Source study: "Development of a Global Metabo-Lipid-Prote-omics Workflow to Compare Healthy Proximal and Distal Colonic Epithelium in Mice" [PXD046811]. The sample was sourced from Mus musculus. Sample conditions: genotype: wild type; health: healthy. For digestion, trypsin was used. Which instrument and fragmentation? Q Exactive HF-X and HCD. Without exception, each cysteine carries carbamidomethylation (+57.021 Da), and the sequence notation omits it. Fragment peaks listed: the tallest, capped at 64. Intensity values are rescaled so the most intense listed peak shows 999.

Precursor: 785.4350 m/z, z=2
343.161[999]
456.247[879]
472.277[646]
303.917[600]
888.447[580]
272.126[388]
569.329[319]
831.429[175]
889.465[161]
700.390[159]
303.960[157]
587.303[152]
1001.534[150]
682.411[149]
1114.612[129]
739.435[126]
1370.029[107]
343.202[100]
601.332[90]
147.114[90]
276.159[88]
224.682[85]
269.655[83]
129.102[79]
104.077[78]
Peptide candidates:
#1 (+43.01)-DLAILLGMLDPVEK (good)
Modified residues: carbamylation on the N-terminus | Precursor mass error: +4.5 ppm | Matched intensity: 78% | Backbone bonds with an ion: 11 of 13 | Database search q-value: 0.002 | Protein: Peroxiredoxin-6 (Prdx6, O08709) | Location: 109-122 | Neutral mass: 1568.855 Da | Order not fixed by the main ion series: D1-L2, P11-V12
Explained peaks:
343.161[999] [b3]
456.247[879] [b4]
472.277[646] [y4]
303.917[600] [?]
888.447[580] [y8]
272.126[388] [b2]
569.329[319] [b5]
831.429[175] [y7]
889.465[161] [?]
700.390[159] [y6]
303.960[157] [?]
587.303[152] [y5]
1001.534[150] [y9]
682.411[149] [b6]
1114.612[129] [y10]
739.435[126] [b7]
1370.029[107] [?]
343.202[100] [?]
601.332[90] [?]
147.114[90] [y1]
276.159[88] [y2]
224.682[85] [?]
269.655[83] [?]
129.102[79] [y1-H2O]
104.077[78] [?]